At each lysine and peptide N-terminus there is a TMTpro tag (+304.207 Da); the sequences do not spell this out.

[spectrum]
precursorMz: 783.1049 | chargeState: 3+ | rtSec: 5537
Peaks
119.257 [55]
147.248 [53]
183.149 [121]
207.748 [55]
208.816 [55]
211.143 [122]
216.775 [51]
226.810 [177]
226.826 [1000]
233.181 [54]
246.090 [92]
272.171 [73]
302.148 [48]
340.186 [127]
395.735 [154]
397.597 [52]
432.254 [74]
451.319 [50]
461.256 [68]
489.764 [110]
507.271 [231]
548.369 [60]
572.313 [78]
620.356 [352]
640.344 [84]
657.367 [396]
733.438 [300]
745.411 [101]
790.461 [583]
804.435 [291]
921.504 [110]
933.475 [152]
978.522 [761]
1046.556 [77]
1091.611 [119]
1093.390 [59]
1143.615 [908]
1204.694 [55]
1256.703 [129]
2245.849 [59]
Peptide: SN(deam)LIGMGILPLEFPQGVTR
Assignment confidence: 0.98
Molecular formula: C100[13C]7H176N24[15N]2O30S | Error: -0.6 ppm | Matched intensity: 69% | Bond coverage: 13 of 18 | Precursor neutral mass: 2346.293 Da | Order taken from the database: S1-N2, P14-Q15, G16-R19
Peak annotations:
mz,ion
432.25,y4
657.37,y6
804.44,y7
933.48,y8
1046.56,y9
1143.62,y10
572.31,y10++
1256.70,y11
507.27,b2
620.36,b3
733.44,b4
790.46,b5
921.50,b6
978.52,b7
1091.61,b8
1204.69,b9
640.34,y6-NH3
183.15,int. LP-CO
211.14,int. LP
246.09,int. GMG
340.19,int. PLE

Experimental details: Enzyme used for proteolysis: trypsin. MS/MS acquired on Orbitrap Fusion Lumos.